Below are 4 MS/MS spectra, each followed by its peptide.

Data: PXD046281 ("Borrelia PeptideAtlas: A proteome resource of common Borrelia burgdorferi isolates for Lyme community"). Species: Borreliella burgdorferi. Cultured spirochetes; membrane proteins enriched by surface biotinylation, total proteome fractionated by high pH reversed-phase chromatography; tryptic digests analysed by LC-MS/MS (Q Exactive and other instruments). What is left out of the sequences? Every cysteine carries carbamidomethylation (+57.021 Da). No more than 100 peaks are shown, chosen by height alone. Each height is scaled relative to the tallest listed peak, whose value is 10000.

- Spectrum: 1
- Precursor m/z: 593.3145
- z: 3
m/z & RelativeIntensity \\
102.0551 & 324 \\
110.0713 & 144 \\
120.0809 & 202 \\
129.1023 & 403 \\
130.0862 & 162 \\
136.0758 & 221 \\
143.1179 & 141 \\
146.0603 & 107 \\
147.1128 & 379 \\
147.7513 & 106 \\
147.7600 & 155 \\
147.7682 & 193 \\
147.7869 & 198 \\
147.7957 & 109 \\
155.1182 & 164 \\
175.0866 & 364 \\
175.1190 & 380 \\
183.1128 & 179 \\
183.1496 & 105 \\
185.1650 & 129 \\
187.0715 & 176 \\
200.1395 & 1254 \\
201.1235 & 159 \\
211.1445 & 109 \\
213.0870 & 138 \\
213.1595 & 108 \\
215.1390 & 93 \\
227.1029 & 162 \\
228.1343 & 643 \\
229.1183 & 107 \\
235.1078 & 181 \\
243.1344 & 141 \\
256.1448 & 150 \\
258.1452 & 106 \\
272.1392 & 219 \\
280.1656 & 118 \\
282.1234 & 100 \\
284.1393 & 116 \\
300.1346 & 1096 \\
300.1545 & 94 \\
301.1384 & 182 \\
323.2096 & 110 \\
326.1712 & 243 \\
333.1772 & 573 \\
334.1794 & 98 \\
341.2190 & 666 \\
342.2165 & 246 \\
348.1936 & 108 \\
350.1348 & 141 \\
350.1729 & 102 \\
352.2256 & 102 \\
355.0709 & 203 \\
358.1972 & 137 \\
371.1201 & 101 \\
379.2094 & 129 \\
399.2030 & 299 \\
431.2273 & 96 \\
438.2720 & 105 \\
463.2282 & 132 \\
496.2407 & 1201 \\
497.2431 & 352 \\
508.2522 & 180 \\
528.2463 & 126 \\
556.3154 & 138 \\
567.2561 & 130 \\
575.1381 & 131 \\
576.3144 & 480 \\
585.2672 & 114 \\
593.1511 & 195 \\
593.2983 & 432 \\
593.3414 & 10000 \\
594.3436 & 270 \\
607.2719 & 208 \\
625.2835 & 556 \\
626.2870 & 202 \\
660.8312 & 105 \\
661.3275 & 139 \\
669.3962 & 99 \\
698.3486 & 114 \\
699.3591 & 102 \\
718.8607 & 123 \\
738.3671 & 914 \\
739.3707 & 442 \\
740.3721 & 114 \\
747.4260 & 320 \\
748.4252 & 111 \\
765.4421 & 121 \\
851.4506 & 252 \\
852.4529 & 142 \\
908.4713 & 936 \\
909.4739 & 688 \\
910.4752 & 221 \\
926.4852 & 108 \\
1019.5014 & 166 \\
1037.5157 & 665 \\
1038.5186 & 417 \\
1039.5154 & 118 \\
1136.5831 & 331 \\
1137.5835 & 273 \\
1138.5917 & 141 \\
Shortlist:
1. NLLPW(+15.99)VEGLLEYGEK via the M+2 peak - firm, 99%
Explained peaks:
a2 200.1395
y4 496.2407
int. PW(+15.99) 300.1346
y8 908.4713
y6 738.3671
y8 13C 909.4739
b3 341.2190
y9 1037.5157
b2 228.1343
y3 333.1772
y5 625.2835
y6 13C 739.3707
y9 13C 1038.5186
y1-18 129.1023
y1 147.1128
y4 13C 497.2431
y10 1136.5831
imm E 102.0551
int. PW(+15.99)V 399.2030
y10 13C 1137.5835
y7 851.4506
b3 13C 342.2165
imm Y 136.0758
y8 13C2 910.4752
int. PW(+15.99)-28 272.1392
y5-18 607.2719
y5 13C 626.2870
int. PW(+15.99) 13C 301.1384
int. EG 187.0715
y9-18 1019.5014
y1-17 130.0862
int. VE-28 201.1235
y7 13C 852.4529
y10 13C2 1138.5917
int. EYG 350.1348
int. LE 243.1344
y11-18^2+ 13C 661.3275
int. PW(+15.99)VE 528.2463
y9 13C2 1039.5154
int. PW(+15.99)VEG 585.2672
int. PW(+15.99)VEGL 698.3486
y6 13C2 740.3721
b3-18 323.2096
int. LP 211.1445
int. VE 229.1183
y2-18 258.1452
b4 438.2720
int. LP-28 183.1496
y11-18^2+ 660.8312
int. PW(+15.99)VEGL 13C 699.3591
y3 13C 334.1794
int. EGL 300.1545
int. LE-28 215.1390

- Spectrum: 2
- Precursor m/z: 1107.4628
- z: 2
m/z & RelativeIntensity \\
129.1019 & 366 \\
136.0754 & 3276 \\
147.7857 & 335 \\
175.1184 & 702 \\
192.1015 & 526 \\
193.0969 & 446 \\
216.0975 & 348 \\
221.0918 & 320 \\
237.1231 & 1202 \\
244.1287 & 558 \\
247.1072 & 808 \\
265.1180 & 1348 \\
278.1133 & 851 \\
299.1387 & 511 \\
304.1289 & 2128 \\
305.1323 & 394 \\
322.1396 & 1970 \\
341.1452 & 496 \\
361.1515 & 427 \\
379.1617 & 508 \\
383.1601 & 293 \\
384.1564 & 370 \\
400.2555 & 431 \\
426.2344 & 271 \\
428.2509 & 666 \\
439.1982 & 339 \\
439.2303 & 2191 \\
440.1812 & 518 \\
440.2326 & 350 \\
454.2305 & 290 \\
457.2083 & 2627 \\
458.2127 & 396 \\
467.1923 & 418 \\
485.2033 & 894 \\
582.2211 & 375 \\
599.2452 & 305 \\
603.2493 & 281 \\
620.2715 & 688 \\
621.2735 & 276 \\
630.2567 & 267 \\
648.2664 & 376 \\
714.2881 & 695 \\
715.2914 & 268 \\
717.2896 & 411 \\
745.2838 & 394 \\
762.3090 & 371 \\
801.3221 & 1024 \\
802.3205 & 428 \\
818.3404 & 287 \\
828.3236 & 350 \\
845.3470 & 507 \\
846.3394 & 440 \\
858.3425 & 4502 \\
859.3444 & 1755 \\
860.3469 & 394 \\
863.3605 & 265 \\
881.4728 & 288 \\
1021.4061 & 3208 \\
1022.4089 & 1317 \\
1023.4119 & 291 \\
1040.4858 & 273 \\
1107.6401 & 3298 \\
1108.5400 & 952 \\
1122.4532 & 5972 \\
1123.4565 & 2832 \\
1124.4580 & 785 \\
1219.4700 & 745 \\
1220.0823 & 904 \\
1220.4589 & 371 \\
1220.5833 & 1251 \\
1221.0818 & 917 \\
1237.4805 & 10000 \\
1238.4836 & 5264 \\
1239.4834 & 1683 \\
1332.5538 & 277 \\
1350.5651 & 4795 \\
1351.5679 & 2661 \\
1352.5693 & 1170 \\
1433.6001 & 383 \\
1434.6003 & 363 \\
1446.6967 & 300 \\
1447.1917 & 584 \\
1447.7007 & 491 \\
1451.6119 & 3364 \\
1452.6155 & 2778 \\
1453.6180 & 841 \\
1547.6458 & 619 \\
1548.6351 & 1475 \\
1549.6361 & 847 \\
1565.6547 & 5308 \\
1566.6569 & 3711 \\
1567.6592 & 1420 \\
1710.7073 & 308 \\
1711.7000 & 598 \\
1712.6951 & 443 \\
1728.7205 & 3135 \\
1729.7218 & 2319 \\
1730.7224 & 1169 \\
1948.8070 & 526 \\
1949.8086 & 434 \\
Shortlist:
1. YTGYYNTIDTYGSCDTYR via the M+1 peak - firm, 99%
Explained peaks:
y10 1237.4805
y9 1122.4532
y13 1565.6547
y10 13C 1238.4836
y11 1350.5651
y7 858.3425
y13 13C 1566.6569
y12 1451.6119
imm Y 136.0754
y8 1021.4061
y14 1728.7205
y9 13C 1123.4565
y12 13C 1452.6155
y11 13C 1351.5679
a4 457.2083
y14 13C 1729.7218
y3 439.2303
b3-18 304.1289
b3 322.1396
y7 13C 859.3444
y10 13C2 1239.4834
y13-17 1548.6351
y13 13C2 1567.6592
b2 265.1180
y8 13C 1022.4089
a2 237.1231
y11 13C2 1352.5693
y14 13C2 1730.7224
y6 801.3221
b4 485.2033
int. YN 278.1133
y13-17 13C 1549.6361
y12 13C2 1453.6180
b2-18 247.1072
y9 13C2 1124.4580
y10-18 1219.4700
y1 175.1184
y5 714.2881
a5 620.2715
y13-18 1547.6458
y14-17 1711.7000
y16 1948.8070
int. YNT 379.1617
b7-18 845.3470
int. GY-28 193.0969
y14-17 13C 1712.6951
b7-17 846.3394
y16 13C 1949.8086
y6 13C 802.3205
int. YNT-18 361.1515
b4-18 467.1923
a4 13C 458.2127
b3-18 13C 305.1323
b6-17 745.2838
y7 13C2 860.3469
y12-18 1433.6001
b5 648.2664
y10-18 13C 1220.4589
b6 762.3090
int. GYY 384.1564
y12-18 13C 1434.6003
y3 13C 440.2326
int. NT 216.0975
int. GY 221.0918
y14-18 1710.7073
y8 13C2 1023.4119
y11-18 1332.5538
a5 13C 621.2735
y5 13C 715.2914
b5-18 630.2567
b7 863.3605

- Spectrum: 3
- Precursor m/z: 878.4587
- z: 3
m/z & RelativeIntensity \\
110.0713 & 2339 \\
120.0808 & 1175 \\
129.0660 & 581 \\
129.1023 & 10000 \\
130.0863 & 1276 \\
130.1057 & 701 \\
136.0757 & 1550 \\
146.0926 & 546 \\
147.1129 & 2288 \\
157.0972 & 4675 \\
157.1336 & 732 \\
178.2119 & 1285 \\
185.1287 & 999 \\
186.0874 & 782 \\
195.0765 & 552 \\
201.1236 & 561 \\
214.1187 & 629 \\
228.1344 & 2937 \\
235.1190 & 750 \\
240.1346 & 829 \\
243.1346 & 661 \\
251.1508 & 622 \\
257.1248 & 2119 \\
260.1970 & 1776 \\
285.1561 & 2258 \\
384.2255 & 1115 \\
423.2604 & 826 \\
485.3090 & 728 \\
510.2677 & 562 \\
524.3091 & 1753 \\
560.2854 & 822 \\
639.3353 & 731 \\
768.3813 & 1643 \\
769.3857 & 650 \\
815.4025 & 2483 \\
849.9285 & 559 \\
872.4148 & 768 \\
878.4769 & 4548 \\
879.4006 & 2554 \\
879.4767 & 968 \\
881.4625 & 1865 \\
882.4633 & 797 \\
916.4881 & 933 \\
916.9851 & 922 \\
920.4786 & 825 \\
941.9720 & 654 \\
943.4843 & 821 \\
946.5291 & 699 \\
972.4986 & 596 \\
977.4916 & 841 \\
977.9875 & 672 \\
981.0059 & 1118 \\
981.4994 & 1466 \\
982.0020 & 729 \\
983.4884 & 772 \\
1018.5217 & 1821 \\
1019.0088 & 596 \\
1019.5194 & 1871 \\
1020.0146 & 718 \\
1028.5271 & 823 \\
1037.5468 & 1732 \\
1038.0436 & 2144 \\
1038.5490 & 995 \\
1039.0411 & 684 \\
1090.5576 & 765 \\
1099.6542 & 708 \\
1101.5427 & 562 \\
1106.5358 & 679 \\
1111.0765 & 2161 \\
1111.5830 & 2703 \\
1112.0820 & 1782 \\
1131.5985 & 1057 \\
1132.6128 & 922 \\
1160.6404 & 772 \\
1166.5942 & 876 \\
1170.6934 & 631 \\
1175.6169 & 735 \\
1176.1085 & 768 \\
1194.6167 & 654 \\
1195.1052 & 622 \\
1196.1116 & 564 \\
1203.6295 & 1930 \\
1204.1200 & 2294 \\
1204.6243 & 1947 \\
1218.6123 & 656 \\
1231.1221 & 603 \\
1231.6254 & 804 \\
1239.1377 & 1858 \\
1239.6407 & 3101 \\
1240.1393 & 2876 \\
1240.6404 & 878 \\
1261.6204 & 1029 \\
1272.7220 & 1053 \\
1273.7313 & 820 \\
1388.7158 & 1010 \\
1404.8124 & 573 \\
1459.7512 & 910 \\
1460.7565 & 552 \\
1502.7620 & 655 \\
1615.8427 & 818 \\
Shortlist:
1. (+42.01)-IAGQFLETSRDIQLHLEDTYLK via the M+1 peak - good, 95%
Explained peaks:
y1-18 129.1023
y21^2+ 13C 1239.6407
y21^2+ 13C2 1240.1393
y18^2+ 13C 1111.5830
imm H 110.0713
y20^2+ 13C 1204.1200
y1 147.1129
y18^2+ 1111.0765
y17^2+ 13C 1038.0436
int. AGQ 257.1248
y20^2+ 13C2 1204.6243
y20^2+ 1203.6295
y8 13C 1019.5194
y7 881.4625
y21^2+ 1239.1377
y8 1018.5217
y18^2+ 13C2 1112.0820
y2 260.1970
y4 524.3091
y17^2+ 1037.5468
y6 768.3813
imm Y 136.0757
y16^2+ 13C 981.4994
y1-17 130.0863
imm F 120.0808
y16^2+ 981.0059
y9 1131.5985
y17^2+ 13C2 1038.5490
y15^2+ 916.4881
y9 13C 1132.6128
y15^2+ 13C 916.9851
y21^2+ 13C3 1240.6404
y19-17^2+ 1166.5942
y3 423.2604
y7 13C 882.4633
y5 639.3353
y16^2+ 13C2 982.0020
y1-18 13C 130.1057
y17^2+ 13C3 1039.0411
y20-18^2+ 1194.6167
y6 13C 769.3857
y20-18^2+ 13C 1195.1052

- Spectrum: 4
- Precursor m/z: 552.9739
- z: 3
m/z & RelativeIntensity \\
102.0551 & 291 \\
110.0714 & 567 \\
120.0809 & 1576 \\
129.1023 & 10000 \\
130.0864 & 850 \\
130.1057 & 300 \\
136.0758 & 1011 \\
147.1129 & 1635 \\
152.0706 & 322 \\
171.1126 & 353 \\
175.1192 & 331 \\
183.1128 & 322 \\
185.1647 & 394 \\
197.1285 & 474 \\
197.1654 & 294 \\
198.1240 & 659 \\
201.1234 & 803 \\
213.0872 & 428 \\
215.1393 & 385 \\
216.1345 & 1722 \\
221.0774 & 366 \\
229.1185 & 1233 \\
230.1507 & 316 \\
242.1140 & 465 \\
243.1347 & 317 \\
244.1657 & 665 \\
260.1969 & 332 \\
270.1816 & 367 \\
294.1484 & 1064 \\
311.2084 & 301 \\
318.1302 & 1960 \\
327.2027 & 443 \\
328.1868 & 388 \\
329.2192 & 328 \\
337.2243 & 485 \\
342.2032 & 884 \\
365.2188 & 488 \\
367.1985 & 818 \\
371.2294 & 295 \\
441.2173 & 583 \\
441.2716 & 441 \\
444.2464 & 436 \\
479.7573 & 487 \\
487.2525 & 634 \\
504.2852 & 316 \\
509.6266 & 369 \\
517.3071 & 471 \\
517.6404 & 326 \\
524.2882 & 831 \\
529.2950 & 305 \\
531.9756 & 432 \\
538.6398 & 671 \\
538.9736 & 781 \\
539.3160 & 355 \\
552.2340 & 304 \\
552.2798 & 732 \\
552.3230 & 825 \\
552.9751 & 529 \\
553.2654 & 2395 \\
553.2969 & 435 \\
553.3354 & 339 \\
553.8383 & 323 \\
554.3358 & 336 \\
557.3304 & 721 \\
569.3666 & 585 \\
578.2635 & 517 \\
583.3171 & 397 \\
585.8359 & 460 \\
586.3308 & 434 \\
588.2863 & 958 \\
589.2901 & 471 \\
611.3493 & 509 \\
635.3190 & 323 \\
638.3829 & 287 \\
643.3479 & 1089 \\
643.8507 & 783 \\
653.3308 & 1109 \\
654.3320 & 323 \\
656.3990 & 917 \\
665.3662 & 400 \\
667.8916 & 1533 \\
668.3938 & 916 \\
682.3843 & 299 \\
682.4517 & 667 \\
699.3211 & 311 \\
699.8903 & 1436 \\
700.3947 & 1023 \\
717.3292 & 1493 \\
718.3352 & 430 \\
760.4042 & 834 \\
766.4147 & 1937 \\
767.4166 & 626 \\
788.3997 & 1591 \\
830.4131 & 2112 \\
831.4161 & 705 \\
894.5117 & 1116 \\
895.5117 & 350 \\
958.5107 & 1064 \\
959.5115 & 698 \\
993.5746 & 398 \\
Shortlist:
1. (+42.01)-SKLDLVKLEFFM(+15.99)K via the M+1 peak - firm, 98%
Explained peaks:
y1-18 129.1023
y6 830.4131
y6-64 766.4147
y1 147.1129
imm F 120.0809
y11-64^2+ 667.8916
y5 717.3292
y11^2+ 699.8903
y7-64 894.5117
y5-64 653.3308
y10^2+ 643.3479
y2 294.1484
y7 958.5107
y11^2+ 13C 700.3947
y4 588.2863
y11-64^2+ 13C 668.3938
int. LDL 342.2032
y1-17 130.0864
y4-64 524.2882
y10^2+ 13C 643.8507
y6 13C 831.4161
y7 13C 959.5115
y6-64 13C 767.4166
y3 441.2173
y10-64^2+ 611.3493
y7^2+ 479.7573
y4 13C 589.2901
y9^2+ 585.8359
int. LDLV 441.2716
y9^2+ 13C 586.3308
y5 13C 718.3352
y8-64 993.5746
int. DLV 328.1868
y12^3+ 509.6266
y7-64 13C 895.5117
y9-64^2+ 13C 554.3358
y9-64^2+ 553.8383
y5-64 13C 654.3320
a2 230.1507
y5-18 699.3211
y8^2+ 529.2950
y1-18 13C 130.1057
b3 371.2294
a1 102.0551